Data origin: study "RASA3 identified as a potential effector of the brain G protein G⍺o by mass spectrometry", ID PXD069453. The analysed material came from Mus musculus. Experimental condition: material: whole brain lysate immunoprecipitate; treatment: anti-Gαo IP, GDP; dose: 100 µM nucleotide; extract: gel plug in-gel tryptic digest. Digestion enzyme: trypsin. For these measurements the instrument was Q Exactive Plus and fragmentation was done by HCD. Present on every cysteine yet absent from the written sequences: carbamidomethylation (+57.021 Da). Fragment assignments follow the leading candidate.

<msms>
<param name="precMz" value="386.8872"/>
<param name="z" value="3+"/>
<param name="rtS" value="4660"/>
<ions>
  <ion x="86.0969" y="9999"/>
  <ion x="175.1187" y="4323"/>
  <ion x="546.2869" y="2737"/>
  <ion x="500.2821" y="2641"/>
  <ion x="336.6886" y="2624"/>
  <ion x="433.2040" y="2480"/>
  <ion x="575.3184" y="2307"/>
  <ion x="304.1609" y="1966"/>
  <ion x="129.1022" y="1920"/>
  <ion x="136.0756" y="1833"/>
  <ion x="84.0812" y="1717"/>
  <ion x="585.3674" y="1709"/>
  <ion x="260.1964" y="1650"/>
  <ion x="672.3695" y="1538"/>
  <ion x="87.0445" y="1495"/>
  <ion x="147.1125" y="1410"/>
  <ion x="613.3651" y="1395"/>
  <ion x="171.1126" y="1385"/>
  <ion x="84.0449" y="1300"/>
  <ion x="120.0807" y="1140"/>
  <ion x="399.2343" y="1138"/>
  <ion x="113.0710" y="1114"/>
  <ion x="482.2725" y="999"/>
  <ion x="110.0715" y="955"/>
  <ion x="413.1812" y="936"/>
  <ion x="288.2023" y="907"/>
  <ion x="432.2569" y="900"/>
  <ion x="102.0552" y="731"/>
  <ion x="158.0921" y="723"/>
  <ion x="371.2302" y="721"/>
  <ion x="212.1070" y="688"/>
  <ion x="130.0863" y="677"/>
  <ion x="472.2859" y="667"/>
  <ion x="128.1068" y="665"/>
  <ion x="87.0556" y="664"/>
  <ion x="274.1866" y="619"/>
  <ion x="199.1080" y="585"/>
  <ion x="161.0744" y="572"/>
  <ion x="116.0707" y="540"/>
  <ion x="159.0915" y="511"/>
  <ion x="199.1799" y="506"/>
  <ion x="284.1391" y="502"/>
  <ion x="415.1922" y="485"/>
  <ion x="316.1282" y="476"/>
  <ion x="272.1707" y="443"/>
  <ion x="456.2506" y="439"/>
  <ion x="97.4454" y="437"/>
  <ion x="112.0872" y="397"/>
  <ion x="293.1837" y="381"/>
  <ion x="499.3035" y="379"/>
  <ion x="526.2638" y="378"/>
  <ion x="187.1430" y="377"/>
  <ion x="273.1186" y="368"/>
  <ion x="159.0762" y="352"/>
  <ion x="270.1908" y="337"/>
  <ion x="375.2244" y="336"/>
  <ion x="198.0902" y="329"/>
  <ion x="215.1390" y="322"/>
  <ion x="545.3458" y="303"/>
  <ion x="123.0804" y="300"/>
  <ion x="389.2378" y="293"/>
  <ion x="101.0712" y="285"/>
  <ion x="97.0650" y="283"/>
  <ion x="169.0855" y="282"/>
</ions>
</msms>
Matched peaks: y1 +R 175.1187, y2 +E 304.1609, y3 +E 433.2040, y4 +L 546.2869, b2 +RL 270.1908, b3 +E 399.2343, b4 +T 500.2821, b5 +L 613.3651, y1-17 158.0921, y3-18 415.1922, b4-18 482.2725, a4 472.2859, a5 585.3674, int. TL-28 187.1430, int. TL 215.1390, imm(E-18) 84.0449, imm(L/I) 86.0969, imm(E) 102.0552, imm(R-17) 112.0872
Putative peptide: RLETLLEER 0.99
PTMs: none
Chemical formula: C49H87N15O17
Mass error: -0.6 ppm
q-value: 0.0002
Species: Mus musculus
Order taken from the database: R1-L2